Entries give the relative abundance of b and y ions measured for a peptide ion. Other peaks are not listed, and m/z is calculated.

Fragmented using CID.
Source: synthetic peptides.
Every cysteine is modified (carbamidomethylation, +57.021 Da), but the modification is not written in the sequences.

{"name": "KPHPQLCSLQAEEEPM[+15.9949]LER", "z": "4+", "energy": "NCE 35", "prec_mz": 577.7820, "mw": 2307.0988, "peaks": [[175.1190,3,"y1+"],[209.1264,2,"y3++"],[226.1550,7,"b2+"],[304.1616,6,"y2+"],[331.1705,99,"y5++"],[354.5235,2,"b9+++"],[363.2139,2,"b3+"],[395.6918,6,"y6++"],[397.2097,8,"b10+++"],[417.2456,12,"y3+"],[420.8888,15,"b11+++"],[431.2236,3,"b7++"],[460.2667,7,"b4+"],[463.9030,37,"b12+++"],[474.7396,3,"b8++"],[506.9172,33,"b13+++"],[524.7344,6,"y8++"],[531.2817,18,"b9++"],[549.9313,30,"b14+++"],[560.2530,13,"y9++"],[564.2810,5,"y4+"],[595.3110,50,"b10++"],[624.2823,4,"y10++"],[630.8295,55,"b11++"],[661.3338,96,"y5+"],[668.9888,7,"b17+++"],[695.3508,65,"b12++"],[712.0030,15,"b18+++"],[759.8721,56,"b13++"],[790.3763,18,"y6+"],[824.3934,100,"b14++"],[919.4189,15,"y7+"],[946.4375,5,"b16++"],[1048.4615,2,"y8+"],[1119.4987,2,"y9+"]]}

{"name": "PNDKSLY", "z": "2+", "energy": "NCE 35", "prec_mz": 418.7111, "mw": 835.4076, "peaks": [[182.0812,100,"y1+"],[212.1030,22,"b2+"],[271.6321,3,"b5++"],[295.1652,10,"y2+"],[313.1632,3,"y5++"],[327.1299,38,"b3+"],[328.1741,55,"b6++"],[382.1973,3,"y3+"],[455.2249,26,"b4+"],[510.2922,12,"y4+"],[542.2569,9,"b5+"],[625.3192,48,"y5+"],[655.3409,83,"b6+"],[739.3621,55,"y6+"]]}

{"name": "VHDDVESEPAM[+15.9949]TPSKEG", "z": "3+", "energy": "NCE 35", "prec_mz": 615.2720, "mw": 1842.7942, "peaks": [[205.0819,1,"y2+"],[259.1345,2,"y5++"],[333.1768,2,"y3+"],[383.1760,3,"y7++"],[391.6694,2,"b7++"],[418.6945,6,"y8++"],[420.2089,3,"y4+"],[456.1907,10,"b8++"],[467.1885,100,"b4+"],[504.7171,4,"b9++"],[517.2617,13,"y5+"],[531.7422,21,"y10++"],[540.2357,16,"b10++"],[566.2569,10,"b5+"],[575.2582,10,"y11++"],[639.7795,2,"y12++"],[664.2772,17,"b12++"],[689.3138,1,"y13++"],[695.2995,8,"b6+"],[712.8035,2,"b13++"],[756.3196,5,"b14++"],[765.3447,6,"y7+"],[782.3315,4,"b7+"],[804.3407,2,"y15++"],[820.3671,29,"b15++"],[836.3818,10,"y8+"],[884.8884,8,"b16++"],[911.3741,32,"b8+"],[933.4346,27,"y9+"],[1079.4640,1,"b10+"]]}